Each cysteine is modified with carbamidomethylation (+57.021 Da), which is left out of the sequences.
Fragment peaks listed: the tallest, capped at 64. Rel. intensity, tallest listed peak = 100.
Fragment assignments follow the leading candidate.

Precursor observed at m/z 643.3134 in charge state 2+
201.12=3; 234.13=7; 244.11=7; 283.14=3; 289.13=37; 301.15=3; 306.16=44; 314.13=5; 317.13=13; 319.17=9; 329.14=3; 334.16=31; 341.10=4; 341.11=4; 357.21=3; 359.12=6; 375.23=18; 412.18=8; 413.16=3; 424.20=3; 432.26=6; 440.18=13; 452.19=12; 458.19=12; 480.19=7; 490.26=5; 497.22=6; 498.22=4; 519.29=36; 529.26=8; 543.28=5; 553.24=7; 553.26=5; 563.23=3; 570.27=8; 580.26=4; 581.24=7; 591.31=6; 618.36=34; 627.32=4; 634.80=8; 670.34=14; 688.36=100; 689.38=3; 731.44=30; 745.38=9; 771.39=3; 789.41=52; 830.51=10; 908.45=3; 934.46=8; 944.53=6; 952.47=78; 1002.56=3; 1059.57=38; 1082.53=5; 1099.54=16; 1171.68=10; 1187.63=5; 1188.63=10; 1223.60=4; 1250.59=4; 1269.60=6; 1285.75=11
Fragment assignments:
375.23 y3
490.26 y4
591.31 y5
688.36 y6
789.41 y7
952.47 y8
1099.54 y9
334.16 b2
497.22 b3
934.46 y8-H2O
580.26 b4-H2O
306.16 a2
634.80 parent-NH3++
314.13 internal PTD
Best hit: WFYTPTDSLR (0.99)
Mods: none; Formula: C61H84N14O17; Calculated mass: 1284.6139 Da; Bonds covered: 7 of 9; Protein: TonB-dependent receptor (CCNA_01859, A0A0H3C8C8); Taxon: Caulobacter vibrioides; Observed mass: 1284.612 Da; Residues whose order the peaks leave open: S8-R10

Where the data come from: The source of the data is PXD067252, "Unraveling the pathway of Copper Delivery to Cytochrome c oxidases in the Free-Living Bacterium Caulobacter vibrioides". Sample organism: Caulobacter vibrioides NA1000. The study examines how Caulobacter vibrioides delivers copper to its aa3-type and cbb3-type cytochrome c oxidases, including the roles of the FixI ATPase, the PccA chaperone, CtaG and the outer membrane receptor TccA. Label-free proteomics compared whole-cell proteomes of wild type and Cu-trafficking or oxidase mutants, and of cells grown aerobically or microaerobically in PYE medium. Sample details: strain: NA1000; material: whole cells. The protein sample was treated with trypsin for digestion. The mass spectrometer was timsTOF Pro.